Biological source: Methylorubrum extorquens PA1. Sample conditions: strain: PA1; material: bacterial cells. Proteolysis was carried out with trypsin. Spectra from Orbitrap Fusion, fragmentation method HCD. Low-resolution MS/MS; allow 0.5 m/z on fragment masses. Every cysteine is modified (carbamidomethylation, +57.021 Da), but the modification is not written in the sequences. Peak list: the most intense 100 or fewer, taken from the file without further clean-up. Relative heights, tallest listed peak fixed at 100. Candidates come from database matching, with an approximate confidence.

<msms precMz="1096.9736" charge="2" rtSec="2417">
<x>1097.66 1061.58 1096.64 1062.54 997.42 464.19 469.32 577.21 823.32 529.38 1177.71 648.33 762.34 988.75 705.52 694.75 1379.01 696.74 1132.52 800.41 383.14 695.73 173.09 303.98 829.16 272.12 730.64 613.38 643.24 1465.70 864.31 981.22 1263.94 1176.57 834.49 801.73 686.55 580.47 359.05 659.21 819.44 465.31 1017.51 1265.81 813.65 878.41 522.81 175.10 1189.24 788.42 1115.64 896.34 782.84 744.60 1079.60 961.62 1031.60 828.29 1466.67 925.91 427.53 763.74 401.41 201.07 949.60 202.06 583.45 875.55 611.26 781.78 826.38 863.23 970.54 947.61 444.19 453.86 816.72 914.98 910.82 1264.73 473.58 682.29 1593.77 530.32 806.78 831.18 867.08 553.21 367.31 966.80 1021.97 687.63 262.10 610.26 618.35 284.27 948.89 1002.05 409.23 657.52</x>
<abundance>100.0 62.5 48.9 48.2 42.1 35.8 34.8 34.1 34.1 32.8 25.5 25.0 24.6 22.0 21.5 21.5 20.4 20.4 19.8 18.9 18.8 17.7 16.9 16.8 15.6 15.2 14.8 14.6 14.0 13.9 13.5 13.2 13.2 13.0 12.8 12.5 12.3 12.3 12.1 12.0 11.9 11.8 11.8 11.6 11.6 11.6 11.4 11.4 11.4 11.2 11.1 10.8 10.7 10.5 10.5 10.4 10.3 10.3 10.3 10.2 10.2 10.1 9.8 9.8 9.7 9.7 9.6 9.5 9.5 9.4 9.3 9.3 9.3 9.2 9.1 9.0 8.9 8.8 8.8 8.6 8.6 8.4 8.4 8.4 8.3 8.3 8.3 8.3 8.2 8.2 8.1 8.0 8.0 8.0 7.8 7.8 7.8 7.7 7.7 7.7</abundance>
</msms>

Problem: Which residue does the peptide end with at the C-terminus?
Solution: It is arginine (R).

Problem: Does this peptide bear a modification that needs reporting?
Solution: None to report.

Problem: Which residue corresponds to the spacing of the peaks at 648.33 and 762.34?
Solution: With a residue mass of 114.04, asparagine (N) matches the gap of 114.01.

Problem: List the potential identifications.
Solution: AEVGDEQSNSDPTTNALCER (99%)

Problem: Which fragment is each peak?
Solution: 173.09 (a2), 175.10 (y1), 201.07 (b2), 272.12 (a3), 303.98 (y2), 444.19 (a5), 464.19 (y3), 465.31 (y3 13C), 577.21 (y4), 648.33 (y5), 762.34 (y6), 788.42 (a8), 863.23 (y7), 997.42 (y18^2+), 1017.51 (b10), 1061.58 (y9), 1062.54 (y9 13C), 1132.52 (b11), 1176.57 (y10)

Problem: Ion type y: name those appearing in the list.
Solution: y1, y2, y3, y4, y5, y6, y7, y9, y10 and y18.

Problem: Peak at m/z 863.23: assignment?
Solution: m/z 863.23 is assigned as y7, that is, the last 7 residues (TNALCER), charge 1+.